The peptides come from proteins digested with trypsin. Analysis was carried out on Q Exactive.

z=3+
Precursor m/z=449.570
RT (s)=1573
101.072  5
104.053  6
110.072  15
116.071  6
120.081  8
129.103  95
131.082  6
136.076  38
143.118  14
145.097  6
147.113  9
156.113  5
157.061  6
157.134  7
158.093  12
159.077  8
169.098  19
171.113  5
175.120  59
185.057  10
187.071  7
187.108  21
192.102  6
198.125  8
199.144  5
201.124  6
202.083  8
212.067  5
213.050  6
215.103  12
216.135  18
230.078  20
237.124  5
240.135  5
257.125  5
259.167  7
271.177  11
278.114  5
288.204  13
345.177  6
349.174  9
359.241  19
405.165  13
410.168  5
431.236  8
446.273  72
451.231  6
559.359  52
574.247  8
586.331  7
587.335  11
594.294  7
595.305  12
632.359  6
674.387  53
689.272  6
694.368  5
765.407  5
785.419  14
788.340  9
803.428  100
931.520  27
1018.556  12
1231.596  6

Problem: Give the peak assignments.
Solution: y1 (175.120) | y2 (288.204) | y3 (359.241) | y4 (446.273) | y5 (559.359) | y6 (674.387) | y7 (803.428) | y8 (931.520) | y9 (1018.556) | b2 (215.103) | b7 (788.340) | y1-NH3 (158.093) | y2-NH3 (271.177) | y7-H2O (785.419) | a2 (187.108) | internal SA-CO (131.082) | internal SA (159.077) | internal SK-H2O (198.125) | internal IS (201.124) | internal NS (202.083) | internal SK (216.135) | internal DN (230.078) | internal SKE (345.177)

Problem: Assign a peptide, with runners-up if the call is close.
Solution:
1. VDNSKEDISAIR (99%)

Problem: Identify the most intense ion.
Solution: Peak m/z 803.428 -> y7: the last 7 residues (EDISAIR), charge 1+.